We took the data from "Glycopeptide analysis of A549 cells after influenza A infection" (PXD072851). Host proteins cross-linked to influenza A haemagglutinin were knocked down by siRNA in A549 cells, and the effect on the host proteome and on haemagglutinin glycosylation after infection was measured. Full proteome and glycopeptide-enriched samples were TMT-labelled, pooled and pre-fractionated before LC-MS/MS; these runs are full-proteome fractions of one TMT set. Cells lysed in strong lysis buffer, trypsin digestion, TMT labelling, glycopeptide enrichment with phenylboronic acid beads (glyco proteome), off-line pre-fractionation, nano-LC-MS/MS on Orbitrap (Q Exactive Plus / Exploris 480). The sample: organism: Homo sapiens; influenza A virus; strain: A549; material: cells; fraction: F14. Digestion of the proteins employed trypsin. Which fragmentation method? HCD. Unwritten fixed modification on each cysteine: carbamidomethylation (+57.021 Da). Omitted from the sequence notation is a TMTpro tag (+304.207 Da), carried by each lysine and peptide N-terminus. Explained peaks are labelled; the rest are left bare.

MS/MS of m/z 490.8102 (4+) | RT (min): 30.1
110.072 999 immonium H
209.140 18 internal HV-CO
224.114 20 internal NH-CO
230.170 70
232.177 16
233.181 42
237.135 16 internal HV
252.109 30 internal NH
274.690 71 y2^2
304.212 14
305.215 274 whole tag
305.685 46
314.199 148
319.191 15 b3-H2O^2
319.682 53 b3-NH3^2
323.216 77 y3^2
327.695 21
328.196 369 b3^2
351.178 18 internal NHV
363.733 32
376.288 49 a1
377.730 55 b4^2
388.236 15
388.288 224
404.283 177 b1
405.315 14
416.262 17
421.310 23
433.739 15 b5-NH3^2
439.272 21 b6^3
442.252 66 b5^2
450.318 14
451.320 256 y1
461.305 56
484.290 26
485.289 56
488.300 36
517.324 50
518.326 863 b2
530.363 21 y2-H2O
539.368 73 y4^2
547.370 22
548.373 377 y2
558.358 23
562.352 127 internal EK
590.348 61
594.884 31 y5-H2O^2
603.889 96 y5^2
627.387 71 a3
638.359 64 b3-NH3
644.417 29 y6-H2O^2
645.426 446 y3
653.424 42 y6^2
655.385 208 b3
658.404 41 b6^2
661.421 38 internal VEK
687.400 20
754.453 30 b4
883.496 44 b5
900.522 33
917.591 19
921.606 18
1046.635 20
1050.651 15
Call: VNHVEKPPK [99%]
Formula: C71[13C]21H153N17[15N]6O22 | Calculated mass: 1959.2087 Da | Mass error: +1.5 ppm | Share of listed intensity explained: 82% | Cleavages seen: 8 of 8 | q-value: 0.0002 | Organism: Homo sapiens